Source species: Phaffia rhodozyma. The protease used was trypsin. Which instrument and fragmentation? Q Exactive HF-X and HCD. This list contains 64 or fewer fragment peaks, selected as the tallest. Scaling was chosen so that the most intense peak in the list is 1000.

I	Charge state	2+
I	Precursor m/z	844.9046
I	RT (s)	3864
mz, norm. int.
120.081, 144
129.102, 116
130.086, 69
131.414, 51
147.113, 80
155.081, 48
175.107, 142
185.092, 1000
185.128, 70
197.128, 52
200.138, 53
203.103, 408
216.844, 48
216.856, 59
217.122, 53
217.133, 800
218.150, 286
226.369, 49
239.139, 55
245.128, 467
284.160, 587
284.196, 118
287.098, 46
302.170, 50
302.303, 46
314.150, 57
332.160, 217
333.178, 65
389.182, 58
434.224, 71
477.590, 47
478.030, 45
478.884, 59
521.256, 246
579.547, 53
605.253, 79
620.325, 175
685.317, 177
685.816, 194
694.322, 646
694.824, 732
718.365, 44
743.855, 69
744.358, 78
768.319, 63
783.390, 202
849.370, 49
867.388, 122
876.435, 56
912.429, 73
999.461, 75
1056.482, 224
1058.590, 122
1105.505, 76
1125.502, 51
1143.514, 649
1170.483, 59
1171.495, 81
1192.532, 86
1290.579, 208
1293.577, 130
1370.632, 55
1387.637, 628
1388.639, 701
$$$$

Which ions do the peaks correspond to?
y(1)	147.113
y(2)	218.150
y(3)	333.178
y(4)	434.224
y(5)	521.256
y(6)	620.325
y(7)	783.390
y(8)	912.429
y(9)	999.461
y(10)	1056.482
y(11)	1143.514
y(12)	1290.579
y(13)	1387.637
y(13)++	694.322
y(14)++	743.855
b(2)	203.103
b(3)	302.170
y(1)-H2O	129.102
y(1)-NH3	130.086
y(2)-H2O	200.138
y(11)-H2O	1125.502
y(13)-H2O++	685.317
b(2)-H2O	185.092
b(3)-H2O	284.160
a(2)	175.107
internal-VP	197.128
internal-PF-CO	217.133
internal-PF	245.128
internal-PFS-H2O	314.150
internal-PFS	332.160
internal-PFSG	389.182
internal-PFSGSE	605.253
F immonium	120.081
y(13)-H2O++ isotope	685.816
y(13)++ isotope	694.824
y(14)++ isotope	744.358
y(13) isotope	1388.639

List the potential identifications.
1. TTVPFSGSEYVSTDAK: 99%